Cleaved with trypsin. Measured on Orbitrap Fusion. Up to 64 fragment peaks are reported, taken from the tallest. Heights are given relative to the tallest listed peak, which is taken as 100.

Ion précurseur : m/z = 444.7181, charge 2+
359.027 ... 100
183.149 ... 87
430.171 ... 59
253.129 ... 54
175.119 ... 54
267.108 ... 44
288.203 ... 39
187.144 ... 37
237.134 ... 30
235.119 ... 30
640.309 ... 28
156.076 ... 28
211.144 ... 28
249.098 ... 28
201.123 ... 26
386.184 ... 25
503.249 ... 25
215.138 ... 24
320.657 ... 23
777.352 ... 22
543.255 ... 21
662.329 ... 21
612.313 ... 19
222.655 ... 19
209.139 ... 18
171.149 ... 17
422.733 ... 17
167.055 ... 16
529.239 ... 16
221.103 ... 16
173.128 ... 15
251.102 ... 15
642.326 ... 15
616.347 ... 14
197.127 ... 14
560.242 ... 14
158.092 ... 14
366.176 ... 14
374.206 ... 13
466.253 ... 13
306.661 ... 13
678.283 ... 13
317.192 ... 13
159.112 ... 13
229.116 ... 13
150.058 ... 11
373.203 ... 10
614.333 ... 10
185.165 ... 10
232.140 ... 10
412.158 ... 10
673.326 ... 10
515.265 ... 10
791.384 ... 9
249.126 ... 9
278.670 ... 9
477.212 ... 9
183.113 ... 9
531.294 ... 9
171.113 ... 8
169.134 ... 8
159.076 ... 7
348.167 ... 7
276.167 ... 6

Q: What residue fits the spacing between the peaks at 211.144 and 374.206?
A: They sit 163.062 apart, and that matches tyrosine (Y) (residue mass 163.063).

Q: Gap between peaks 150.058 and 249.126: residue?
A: Subtraction gives 99.068, which matches the residue mass of valine (V) (99.068).

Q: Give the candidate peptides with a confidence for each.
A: PLYEHVM
Certainty: 0.98
Competing matches: none close

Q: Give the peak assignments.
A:
y1: 150.058
a2: 183.149
b2: 211.144
y2: 249.126
b5^2: 320.657
EHV-H2O internal: 348.167
EHV internal: 366.176
b3: 374.206
y3: 386.184
YEH-H2O internal: 412.158
YEH internal: 430.171
b4: 503.249
YEHV internal: 529.239
LYEH internal: 543.255
a5: 612.313
b5: 640.309

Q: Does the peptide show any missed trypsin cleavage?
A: No missed sites.